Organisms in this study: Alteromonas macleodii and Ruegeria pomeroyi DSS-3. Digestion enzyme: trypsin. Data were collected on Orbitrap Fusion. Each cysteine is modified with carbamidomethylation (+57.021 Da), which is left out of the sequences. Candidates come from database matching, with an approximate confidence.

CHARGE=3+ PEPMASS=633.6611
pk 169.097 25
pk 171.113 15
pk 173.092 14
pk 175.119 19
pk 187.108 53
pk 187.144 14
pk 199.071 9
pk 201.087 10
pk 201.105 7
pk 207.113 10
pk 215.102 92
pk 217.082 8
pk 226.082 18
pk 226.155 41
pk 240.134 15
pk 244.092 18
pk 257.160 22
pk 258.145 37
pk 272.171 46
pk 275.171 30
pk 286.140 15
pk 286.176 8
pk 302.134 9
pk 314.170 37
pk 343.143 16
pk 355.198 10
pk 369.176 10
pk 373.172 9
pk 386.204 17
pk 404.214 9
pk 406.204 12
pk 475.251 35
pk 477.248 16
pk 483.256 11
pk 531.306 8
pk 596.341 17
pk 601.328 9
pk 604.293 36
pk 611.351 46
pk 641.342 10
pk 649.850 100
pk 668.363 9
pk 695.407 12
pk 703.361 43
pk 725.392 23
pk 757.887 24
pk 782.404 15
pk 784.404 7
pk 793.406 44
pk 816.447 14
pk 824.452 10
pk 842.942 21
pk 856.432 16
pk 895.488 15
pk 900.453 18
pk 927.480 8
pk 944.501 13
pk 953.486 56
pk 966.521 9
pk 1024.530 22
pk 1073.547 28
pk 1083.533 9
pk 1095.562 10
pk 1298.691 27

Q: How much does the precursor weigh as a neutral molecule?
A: Neutral mass: 1897.961 Da; formula: (m/z − 1.00728) × 3.

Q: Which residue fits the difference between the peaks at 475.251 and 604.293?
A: The separation is 129.042, consistent with glutamate (E) at residue mass 129.043.

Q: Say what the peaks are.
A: y2 at 275.171, y3 at 404.214, y4 at 475.251, y5 at 604.293, y6 at 703.361, y7 at 816.447, y8 at 944.501, y9 at 1073.547, y10(2+) at 601.328, y11 at 1298.691, y11(2+) at 649.850, y13(2+) at 757.887, y14(2+) at 793.406, y15(2+) at 842.942, y16(2+) at 900.453, b2 at 215.102, b3 at 314.170, b10 at 1083.533, y2-H2O at 257.160, y2-NH3 at 258.145, y3-H2O at 386.204, y8-NH3 at 927.480, y11-NH3(2+) at 641.342, y14-H2O(2+) at 784.404, a2 at 187.108, a3 at 286.176, internal VA at 171.113, internal SE-H2O at 199.071, internal EA at 201.087, internal SE at 217.082, internal PK at 226.155, internal DVA at 286.140, internal EPK at 355.198, internal PKEQ at 483.256, internal PKEQI at 596.341, internal PKEQIV at 695.407

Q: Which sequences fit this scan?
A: VDVASEPKEQIVEAEQK
Confidence in the match: near certain
Likely interfering peptide: TAEALNHWVAR, 2+, precursor 634.33. Ions: b2 at 173.092, y1 at 175.119, b3 at 302.134, b4 at 373.172, y4 at 531.306, y5 at 668.363, y6 at 782.404, y7 at 895.488, y8 at 966.521, y9 at 1095.562